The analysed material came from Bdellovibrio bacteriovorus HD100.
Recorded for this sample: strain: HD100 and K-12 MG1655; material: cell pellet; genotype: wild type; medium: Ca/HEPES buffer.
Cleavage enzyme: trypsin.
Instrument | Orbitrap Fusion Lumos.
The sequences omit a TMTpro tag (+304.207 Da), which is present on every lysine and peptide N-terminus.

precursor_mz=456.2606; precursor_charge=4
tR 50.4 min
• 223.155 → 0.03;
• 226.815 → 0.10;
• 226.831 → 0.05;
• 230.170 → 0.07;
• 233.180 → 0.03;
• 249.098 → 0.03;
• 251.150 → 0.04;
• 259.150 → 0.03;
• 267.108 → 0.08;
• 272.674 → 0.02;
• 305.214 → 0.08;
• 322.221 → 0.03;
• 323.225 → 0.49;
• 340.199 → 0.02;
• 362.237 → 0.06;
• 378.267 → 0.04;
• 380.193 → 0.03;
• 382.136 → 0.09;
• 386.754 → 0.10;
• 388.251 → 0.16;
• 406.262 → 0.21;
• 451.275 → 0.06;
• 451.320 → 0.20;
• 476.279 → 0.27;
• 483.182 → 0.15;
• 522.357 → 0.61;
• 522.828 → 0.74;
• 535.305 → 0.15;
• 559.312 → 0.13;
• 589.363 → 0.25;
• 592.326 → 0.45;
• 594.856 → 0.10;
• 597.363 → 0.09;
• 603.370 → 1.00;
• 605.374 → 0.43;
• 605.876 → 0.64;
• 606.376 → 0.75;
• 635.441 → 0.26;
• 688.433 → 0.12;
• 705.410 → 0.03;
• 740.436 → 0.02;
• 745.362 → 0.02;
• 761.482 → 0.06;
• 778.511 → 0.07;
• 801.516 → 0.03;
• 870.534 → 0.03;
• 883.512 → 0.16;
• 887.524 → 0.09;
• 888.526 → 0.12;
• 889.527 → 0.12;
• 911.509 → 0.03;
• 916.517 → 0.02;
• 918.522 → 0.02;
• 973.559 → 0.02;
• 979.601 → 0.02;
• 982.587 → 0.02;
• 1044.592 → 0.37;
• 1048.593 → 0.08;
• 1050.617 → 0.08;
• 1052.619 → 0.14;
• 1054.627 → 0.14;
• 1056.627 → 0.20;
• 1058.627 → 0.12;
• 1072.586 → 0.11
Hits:
1. TEGLTDEHIAK [99%]
Calculated mass: 1821.0129 Da
Error: +0.2 ppm
Matched intensity: 25%
Protein match: Small ribosomal subunit protein uS13 (rpsM, Q6MJ33)
Residues: 45-55
Precursor neutral mass: 1821.013 Da
Order not shown by the fragments: T5-D6
Peak annotations: y2 at 522.357; b3 at 592.326; y3 at 635.441; b1 at 406.262; y1 at 451.320; b2 at 535.305; internal TDEH at 483.182; y7^2+ at 559.312; y4^2+ at 386.754; internal DEH at 382.136; cleaved tag at 305.214; y5^2+ at 451.275; a1 at 378.267; prec^2+ at 911.509; internal EHI at 380.193; b4 at 705.410